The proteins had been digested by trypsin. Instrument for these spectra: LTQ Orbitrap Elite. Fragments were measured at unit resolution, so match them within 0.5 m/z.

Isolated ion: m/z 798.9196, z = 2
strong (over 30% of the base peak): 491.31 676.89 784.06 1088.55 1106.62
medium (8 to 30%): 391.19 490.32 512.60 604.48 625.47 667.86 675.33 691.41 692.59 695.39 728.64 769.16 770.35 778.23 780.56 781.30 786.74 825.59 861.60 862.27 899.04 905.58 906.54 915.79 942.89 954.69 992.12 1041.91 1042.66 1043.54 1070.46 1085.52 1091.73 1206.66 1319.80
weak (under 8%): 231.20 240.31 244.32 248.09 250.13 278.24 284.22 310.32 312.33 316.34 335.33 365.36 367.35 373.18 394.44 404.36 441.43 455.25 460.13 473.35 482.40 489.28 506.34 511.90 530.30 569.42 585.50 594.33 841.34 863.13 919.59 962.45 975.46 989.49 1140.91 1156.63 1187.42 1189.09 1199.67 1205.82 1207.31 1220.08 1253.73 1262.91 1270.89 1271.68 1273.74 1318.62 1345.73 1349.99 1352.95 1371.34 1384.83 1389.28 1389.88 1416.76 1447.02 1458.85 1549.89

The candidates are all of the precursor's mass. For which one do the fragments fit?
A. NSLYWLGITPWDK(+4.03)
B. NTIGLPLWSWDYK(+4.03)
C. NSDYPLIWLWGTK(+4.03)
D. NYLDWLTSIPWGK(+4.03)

Final answer: D, NYLDWLTSIPWGK(+4.03).

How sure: confident
Peak assignments:
  250.13 a_2
  391.19 b_3
  473.35 y_4-H2O
  489.28 b_4-NH3
  491.31 y_4
  506.34 b_4
  604.48 y_5
  675.33 b_5-NH3
  691.41 y_6
  905.58 y_8
  975.46 b_8-H2O
  1088.55 b_9-H2O
  1091.73 y_9
  1106.62 b_9
  1206.66 y_10
  1319.80 y_11
  1389.88 b_11